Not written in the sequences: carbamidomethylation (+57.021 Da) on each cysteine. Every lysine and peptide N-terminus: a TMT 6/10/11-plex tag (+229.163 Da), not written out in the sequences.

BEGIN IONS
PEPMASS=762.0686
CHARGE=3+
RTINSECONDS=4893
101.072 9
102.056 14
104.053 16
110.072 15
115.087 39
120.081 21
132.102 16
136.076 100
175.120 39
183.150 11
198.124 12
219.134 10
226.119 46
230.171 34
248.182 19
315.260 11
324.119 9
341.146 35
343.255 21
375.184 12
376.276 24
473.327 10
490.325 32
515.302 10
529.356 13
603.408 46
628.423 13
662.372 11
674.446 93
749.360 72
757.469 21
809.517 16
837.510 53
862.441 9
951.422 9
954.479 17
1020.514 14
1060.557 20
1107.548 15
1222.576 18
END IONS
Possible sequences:
1. LFLAYPQDSGTLPQSFDR, probability 0.99
PTMs: only the fixed ones
Calculated monoisotopic mass: 2283.1738 Da
Intensity explained: 70%
Backbone bonds with an ion: 11 of 17
From protein: TBC1 domain family member 15 (TBC1D17, A0A669E151)
Protein's organism: Oreochromis niloticus
Observed mass: 2283.184 Da
Residues the ladder does not order: P6-Q7, G10-T11, P13-D17
Explained peaks: 101.07: imm(Q); 120.08: imm(F); 136.08: imm(Y); 175.12: y1; 198.12: internal-PQ-CO; 226.12: internal-PQ; 230.17: cleaved tag; 315.26: a1; 341.15: internal-PQD; 343.26: b1; 375.18: y6++; 490.33: b2; 603.41: b3; 674.45: b4; 749.36: y6; 809.52: a5; 837.51: b5; 862.44: y7; 1020.51: y9; 1107.55: y10; 1222.58: y11

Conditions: The sample originates from Oreochromis niloticus niloticus. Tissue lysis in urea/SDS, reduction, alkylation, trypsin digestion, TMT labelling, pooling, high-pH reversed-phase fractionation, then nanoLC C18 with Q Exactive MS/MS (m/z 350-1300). Recorded for this sample: fraction: 5. Proteins were proteolysed with trypsin. For these measurements the instrument was Q Exactive and fragmentation was done by HCD.